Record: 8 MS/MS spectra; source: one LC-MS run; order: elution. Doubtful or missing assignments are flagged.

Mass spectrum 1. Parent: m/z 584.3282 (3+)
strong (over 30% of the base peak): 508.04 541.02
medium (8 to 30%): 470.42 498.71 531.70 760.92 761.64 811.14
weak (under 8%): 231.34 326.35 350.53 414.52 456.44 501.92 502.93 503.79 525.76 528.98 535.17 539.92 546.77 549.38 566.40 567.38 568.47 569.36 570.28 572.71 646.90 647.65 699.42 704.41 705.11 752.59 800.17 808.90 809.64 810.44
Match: none found

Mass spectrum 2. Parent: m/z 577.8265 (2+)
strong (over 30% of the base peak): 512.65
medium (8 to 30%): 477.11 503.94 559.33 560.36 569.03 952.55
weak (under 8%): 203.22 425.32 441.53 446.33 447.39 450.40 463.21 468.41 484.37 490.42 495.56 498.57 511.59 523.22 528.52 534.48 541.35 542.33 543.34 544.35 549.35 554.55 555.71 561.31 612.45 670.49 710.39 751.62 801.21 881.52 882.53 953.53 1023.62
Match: RVINEPTAAAL
Estimated confidence: very high, 99%
Mods: none; Formula: C50H87N15O16; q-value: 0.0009; From protein: Stress-70 protein, mitochondrial (HSPA9, P38646)
Explained peaks: y2 (203.22); y5 (446.33); y6 (543.34); b5 (612.45); b9 (952.55); b9++ (477.11); b10 (1023.62); b10++ (512.65); prec-H2O++ (569.03); y6 isotope (544.35); b9 isotope (953.53)

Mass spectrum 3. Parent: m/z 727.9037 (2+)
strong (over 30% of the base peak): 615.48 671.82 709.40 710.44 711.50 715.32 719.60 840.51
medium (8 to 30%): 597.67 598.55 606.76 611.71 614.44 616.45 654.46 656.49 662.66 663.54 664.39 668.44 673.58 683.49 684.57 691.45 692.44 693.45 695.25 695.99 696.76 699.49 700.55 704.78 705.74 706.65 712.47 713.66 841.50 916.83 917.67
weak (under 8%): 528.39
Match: NRVAVQGDVVREL
Estimated confidence: high, 90%
Mods: none; Formula: C61H107N21O20; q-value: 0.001; From protein: Bifunctional glutamate/proline--tRNA ligase (EPRS1, P07814)
Explained peaks: y5 (615.48); b6 (668.44); b8 (840.51); y5 isotope (616.45); b8 isotope (841.50)

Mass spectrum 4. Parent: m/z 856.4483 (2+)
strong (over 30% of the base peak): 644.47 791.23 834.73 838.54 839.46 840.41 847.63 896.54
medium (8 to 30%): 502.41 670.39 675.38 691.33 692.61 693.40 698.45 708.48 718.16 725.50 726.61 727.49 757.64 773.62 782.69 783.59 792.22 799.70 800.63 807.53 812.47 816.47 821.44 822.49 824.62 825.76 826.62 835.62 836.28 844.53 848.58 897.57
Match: TPEGERLIGDAAKNQL
Estimated confidence: very high, 99%
Mods: none; Formula: C72H122N22O26; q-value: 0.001; From protein: Endoplasmic reticulum chaperone BiP (HSPA5, P11021)
Explained peaks: y4 (502.41); y6 (644.47); y8 (816.47); y14++ (757.64); b6 (670.39); b8 (896.54); b15++ (791.23); prec-H2O++ (847.63); b8 isotope (897.57)

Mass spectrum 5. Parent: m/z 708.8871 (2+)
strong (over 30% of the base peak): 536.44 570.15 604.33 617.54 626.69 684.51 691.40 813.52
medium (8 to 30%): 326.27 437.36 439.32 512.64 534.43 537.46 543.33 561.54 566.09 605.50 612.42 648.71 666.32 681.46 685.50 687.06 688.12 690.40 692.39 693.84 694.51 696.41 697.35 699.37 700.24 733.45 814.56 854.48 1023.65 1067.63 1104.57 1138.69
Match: AIKKQDEPIDLF
Estimated confidence: very high, 99%
Mods: none; Formula: C65H105N15O20; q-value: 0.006; From protein: T-complex protein 1 subunit zeta (CCT6A, P40227)
Explained peaks: y5 (604.33); y6 (733.45); y9 (1104.57); b6 (684.51); b7 (813.52); b9 (1023.65); b10 (1138.69); b10++ (570.15); b11++ (626.69); y5 isotope (605.50); b6 isotope (685.50); b7 isotope (814.56)

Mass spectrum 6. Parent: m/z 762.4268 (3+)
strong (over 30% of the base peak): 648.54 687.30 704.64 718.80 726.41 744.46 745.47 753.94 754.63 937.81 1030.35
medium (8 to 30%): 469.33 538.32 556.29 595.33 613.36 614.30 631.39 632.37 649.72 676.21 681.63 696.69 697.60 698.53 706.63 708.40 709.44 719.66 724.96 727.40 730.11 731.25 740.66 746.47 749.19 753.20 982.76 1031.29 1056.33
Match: IIGKGGETIKSISQQSGARIEL
Estimated confidence: high, 90%
Mods: none; Formula: C98H173N29O33; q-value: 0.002; From protein: Far upstream element-binding protein 1 (FUBP1, Q96AE4)
Explained peaks: y18++ (937.81); y20++ (1030.35); y20+++ (687.30); y21+++ (724.96); b5 (469.33)

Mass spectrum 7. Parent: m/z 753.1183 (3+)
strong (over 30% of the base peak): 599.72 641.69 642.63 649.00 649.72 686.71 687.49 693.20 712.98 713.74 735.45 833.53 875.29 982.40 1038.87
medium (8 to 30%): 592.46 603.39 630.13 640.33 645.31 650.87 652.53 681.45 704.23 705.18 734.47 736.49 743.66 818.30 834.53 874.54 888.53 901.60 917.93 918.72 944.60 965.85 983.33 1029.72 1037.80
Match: KAKKKELEEIVQPIISKLY
Estimated confidence: very high, 99%
Mods: none; Formula: C105H181N25O29; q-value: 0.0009; From protein: Endoplasmic reticulum chaperone BiP (HSPA5, P11021)
Explained peaks: y7 (833.53); y15++ (901.60); y16++ (965.85); b10++ (599.72); b11++ (649.00); b12++ (712.98); b14++ (818.30); b15++ (874.54); b16++ (917.93); b17++ (982.40); b18++ (1038.87); y8-NH3 (944.60); y17++ or b18-H2O++ (1029.72); y7 isotope (834.53)

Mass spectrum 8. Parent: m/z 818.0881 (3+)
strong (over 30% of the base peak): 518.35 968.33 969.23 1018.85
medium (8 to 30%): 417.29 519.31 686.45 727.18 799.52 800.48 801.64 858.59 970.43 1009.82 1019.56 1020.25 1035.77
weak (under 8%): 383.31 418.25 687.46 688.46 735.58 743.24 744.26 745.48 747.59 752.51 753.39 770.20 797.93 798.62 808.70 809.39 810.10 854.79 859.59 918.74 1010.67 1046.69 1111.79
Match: VALVPQEEELDDQKIQVTPPGF
Estimated confidence: high, 90%
Mods: none; Formula: C110H174N26O37; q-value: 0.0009; From protein: X-ray repair cross-complementing protein 6 (XRCC6, P12956)
Explained peaks: y4 (417.29); y5 (518.35); y7 (745.48); y8 (858.59); y18++ (1035.77); b4 (383.31); b14++ (797.93); b15++ (854.79); b16++ (918.74); b17++ (968.33); b18++ (1018.85); b18-H2O++ (1009.82); y4 isotope (418.25); y5 isotope (519.31); y8 isotope (859.59)

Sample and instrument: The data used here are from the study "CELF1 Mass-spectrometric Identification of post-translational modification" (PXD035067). Organism: Homo sapiens. Experimental condition: strain: MCF-10A; material: cells, GFP-CELF1 immunoprecipitate gel band; genotype: overexpression of GFP-tagged wild-type CELF1; extract: chymotrypsin digest. Peptides were produced with chymotrypsin as the protease. Acquisition details: instrument Orbitrap Fusion Lumos, fragmentation CID. Low-resolution MS/MS; allow 0.5 m/z on fragment masses.